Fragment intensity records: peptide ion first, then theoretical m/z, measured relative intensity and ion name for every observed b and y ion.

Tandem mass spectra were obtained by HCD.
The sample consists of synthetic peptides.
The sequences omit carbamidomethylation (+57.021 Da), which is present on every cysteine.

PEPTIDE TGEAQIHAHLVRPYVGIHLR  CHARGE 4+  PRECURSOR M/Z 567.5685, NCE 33
159.08	40	b2
175.12	38	y1
288.12	12	b3
288.20	6	y2
477.78	4	y8^2+
487.29	6	y12^3+
510.97	7	y13^3+
555.83	11	y9^2+
556.66	46	y14^3+
594.35	29	y15^3+
595.37	7	y5
605.36	16	y10^2+
637.04	7	y16^3+
660.72	76	y17^3+
661.91	18	y11^2+
698.38	24	b19^3+
703.73	36	y18^3+
722.74	79	y19^3+
730.44	52	y12^2+
765.95	79	y13^2+
808.39	6	b8
834.48	100	y14^2+
891.03	42	y15^2+
954.55	20	y8
955.06	6	y16^2+
990.57	5	y17^2+

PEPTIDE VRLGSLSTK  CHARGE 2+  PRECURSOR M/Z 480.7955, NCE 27
147.11	100	y1
248.16	75	y2
335.19	50	y3
626.40	75	b6
705.41	25	y7
713.43	75	b7
814.48	75	b8

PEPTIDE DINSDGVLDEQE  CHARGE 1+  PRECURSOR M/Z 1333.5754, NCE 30
148.06	14	y1
229.12	46	b2
276.12	43	y2
343.16	33	b3
545.22	26	b5
602.24	44	b6
633.27	22	y5
701.31	100	b7
814.39	19	b8

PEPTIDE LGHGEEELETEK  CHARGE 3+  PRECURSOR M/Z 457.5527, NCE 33
147.11	61	y1
171.11	1	b2
247.62	4	b5^2+
276.16	34	y2
308.17	26	b3
310.17	7	y5^2+
312.14	9	b6^2+
365.19	16	b4
376.66	7	b7^2+
377.20	98	y3
494.24	46	b5
506.25	100	y4
600.77	2	y10^2+
619.33	63	y5
623.28	68	b6
629.28	2	y11^2+
748.37	14	y6
752.32	100	b7
865.41	9	b8
877.41	4	y7
994.45	2	b9
1063.48	5	y9

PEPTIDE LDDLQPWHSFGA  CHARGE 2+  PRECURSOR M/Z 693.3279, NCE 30
147.08	4	y2
229.12	30	b2
344.15	100	b3
457.23	20	b4
518.24	29	y5
585.29	11	b5
704.32	7	y6
801.37	98	y7
929.43	4	y8
1157.54	7	y10
1272.56	7	y11

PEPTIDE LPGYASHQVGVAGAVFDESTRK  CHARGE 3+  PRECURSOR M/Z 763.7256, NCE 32
147.11	24	y1
211.14	19	b2
268.17	11	b3
427.71	22	b8^2+
431.23	8	b4
441.72	14	y7^2+
477.25	14	b9^2+
491.29	11	y4
505.76	51	b10^2+
526.77	5	y9^2+
555.28	38	y10^2+
589.30	8	b6
590.81	24	b12^2+
619.32	27	b13^2+
620.34	51	y5
654.84	14	b14^2+
718.38	8	y14^2+
726.36	95	b7
735.36	57	y6
782.41	8	y15^2+
850.94	11	y16^2+
854.42	14	b8
882.43	100	y7
894.46	11	y17^2+
953.48	8	b9
981.50	46	y8
1010.51	22	b10
1011.51	19	y19^2+
1040.02	11	y20^2+
1052.54	24	y9
1109.57	54	b11
1180.61	46	b12
1308.67	14	b14
1336.69	11	y13
1435.75	8	y14
1563.81	8	y15

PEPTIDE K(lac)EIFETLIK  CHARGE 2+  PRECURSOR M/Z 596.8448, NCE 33
147.11	77	y1
260.20	100	y2
302.19	3	y5^2+
373.28	29	y3
443.25	14	b3
474.33	54	y4
603.37	55	y5
719.36	7	b5
820.41	19	b6

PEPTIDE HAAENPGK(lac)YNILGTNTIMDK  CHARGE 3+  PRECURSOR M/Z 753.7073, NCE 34
147.11	10	y1
209.10	29	b2
262.14	14	y2
280.14	8	b3
310.64	1	b6^2+
339.15	2	b7^2+
393.18	36	y3
409.18	16	b4
439.21	27	b8^2+
440.22	4	y8^2+
506.26	14	y4
520.74	7	b9^2+
523.23	71	b5
577.76	7	b10^2+
607.31	10	y5
610.32	1	y11^2+
620.28	5	b6
634.31	26	b11^2+
677.30	29	b7
721.35	11	y6
822.40	15	y7
877.42	84	b8
877.43	84	b16^2+
879.42	100	y8
992.51	79	y9
1040.48	22	b9
1105.59	14	y10
1154.52	44	b10
1219.64	12	y11
1267.61	12	b11
1380.69	2	b12
1382.70	10	y12

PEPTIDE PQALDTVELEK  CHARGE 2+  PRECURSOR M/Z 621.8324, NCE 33
147.11	23	y1
226.12	100	b2
276.16	17	y2
297.16	50	b3
389.24	24	y3
410.24	9	b4
509.28	1	y9^2+
518.28	23	y4
525.27	13	b5
573.31	2	y10^2+
617.35	11	y5
626.31	5	b6
718.40	23	y6
725.38	5	b7
833.43	29	y7
854.43	9	b8
946.51	28	y8
967.51	2	b9
1017.55	74	y9
1145.60	14	y10

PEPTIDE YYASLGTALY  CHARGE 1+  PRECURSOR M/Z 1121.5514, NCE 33
182.08	7	y1
295.17	21	y2
327.13	100	b2
366.20	6	y3
398.17	75	b3
485.20	42	b4
598.29	14	b5
655.31	7	b6
756.36	10	b7
827.39	14	b8

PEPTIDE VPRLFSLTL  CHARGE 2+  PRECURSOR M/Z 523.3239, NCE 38
132.10	64	y1
197.13	5	b2
233.15	92	y2
353.23	19	b3
457.78	3	b8^2+
466.31	6	b4
613.38	21	b5
700.41	100	b6
813.50	84	b7
849.52	6	y7
914.55	25	b8
946.57	19	y8